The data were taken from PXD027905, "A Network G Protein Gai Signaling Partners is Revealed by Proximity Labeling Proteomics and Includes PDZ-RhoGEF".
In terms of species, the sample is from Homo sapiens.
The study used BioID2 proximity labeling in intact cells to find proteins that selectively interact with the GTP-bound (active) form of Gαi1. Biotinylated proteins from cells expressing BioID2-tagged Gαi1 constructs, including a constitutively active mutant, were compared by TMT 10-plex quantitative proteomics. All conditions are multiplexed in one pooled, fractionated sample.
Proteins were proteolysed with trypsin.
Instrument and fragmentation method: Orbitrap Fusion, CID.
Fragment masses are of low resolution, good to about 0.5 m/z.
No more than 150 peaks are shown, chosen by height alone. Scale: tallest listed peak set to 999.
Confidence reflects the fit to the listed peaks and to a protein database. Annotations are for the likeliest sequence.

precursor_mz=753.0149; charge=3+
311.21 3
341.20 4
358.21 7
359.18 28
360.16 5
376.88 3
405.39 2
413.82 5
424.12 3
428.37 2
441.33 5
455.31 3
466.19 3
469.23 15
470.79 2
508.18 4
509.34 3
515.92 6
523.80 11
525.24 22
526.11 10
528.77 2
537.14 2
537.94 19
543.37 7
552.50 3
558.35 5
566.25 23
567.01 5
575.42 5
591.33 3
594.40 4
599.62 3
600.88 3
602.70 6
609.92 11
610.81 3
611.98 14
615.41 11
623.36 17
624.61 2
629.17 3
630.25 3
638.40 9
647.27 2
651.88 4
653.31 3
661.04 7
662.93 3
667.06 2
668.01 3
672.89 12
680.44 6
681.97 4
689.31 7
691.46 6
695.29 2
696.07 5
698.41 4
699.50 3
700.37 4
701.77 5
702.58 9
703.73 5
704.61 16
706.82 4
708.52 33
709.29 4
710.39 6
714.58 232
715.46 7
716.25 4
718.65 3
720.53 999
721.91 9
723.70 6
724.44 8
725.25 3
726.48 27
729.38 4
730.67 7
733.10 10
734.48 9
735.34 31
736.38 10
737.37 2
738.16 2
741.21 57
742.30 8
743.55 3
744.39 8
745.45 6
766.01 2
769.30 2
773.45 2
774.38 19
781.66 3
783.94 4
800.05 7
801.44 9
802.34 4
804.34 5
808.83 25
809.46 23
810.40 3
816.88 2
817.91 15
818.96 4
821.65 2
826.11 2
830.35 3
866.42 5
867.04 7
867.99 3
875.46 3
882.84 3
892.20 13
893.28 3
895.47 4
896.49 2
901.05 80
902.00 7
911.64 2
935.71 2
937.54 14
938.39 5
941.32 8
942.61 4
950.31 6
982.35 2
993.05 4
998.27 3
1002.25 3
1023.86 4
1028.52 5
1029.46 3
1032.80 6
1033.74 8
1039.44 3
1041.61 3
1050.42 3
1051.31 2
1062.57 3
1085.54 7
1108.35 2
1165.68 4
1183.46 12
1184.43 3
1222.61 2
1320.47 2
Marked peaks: 359.18: y3 | 360.16: y3 13C | 525.24: y5-H3PO4 | 526.11: y5-H3PO4 13C | 566.25: b9++ | 720.53: prec-H3PO4+++ | 735.34: b5-NH3 | 736.38: b5-NH3 13C | 808.83: b15-H2O++ | 809.46: b6 | 810.40: b6 13C | 901.05: b17-H3PO4++
Rank 1: [+229.1629]-QSLGHGQHGSGSGQSPS[+79.9663]PSR (prob. 75%) or [+229.1629]-QSLGHGQHGSGSGQS[+79.9663]PSPSR (prob. 10%) or [+229.1629]-QSLGHGQHGSGSGQSPSPS[+79.9663]R (prob. 5%)
Protein match: Hornerin (HRNR, Q86YZ3)
Observed mass: 2256.023 Da